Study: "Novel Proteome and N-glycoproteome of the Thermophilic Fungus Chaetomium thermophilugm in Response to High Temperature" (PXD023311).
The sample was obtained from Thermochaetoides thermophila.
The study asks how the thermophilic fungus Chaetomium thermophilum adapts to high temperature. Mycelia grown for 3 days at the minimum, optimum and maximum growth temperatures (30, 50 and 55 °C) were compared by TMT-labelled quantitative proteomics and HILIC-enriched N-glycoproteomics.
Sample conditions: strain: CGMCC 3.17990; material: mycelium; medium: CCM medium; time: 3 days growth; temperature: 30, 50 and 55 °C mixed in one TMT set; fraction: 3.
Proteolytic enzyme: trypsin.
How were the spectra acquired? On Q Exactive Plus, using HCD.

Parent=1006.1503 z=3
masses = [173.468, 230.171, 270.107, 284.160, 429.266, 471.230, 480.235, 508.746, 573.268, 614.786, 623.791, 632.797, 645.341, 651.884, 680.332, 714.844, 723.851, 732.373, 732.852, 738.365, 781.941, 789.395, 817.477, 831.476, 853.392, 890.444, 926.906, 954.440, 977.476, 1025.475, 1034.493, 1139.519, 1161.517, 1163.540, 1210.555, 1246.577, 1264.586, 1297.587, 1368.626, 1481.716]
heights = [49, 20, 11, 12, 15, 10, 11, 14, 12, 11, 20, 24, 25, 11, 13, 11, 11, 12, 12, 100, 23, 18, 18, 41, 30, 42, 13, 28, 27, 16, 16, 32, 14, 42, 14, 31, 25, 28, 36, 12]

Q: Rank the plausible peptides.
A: [TMT6plex]-QATDSGTSGETISAIASANATN[Deamidated]GGGPGHTR [almost certain]

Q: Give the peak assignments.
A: intact tag (230.171), b2 (429.266), b4 (645.341), b5 (732.373), y16-NH3(2+) (732.852), y8 (738.365), b6 (789.395), y9 (853.392), b7 (890.444), y10 (954.440), b8 (977.476), y11 (1025.475), b9 (1034.493), y12 (1139.519), b10 (1163.540), y13 (1210.555), b11-H2O (1246.577), b11 (1264.586), y14 (1297.587), y15 (1368.626), y16 (1481.716)

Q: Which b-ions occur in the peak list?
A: b2, b4, b5, b6, b7, b8, b9, b10 and b11.

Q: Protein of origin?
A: Putative cell fusion protein (CTHT_0014600, G0S1S1, Chaetomium thermophilum), residues 1370 to 1399.

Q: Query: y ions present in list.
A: y8, y9, y10, y11, y12, y13, y14, y15 and y16.

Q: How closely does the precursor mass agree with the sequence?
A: Referenced to the computed m/z of 1006.1517, the error is -1.4 ppm.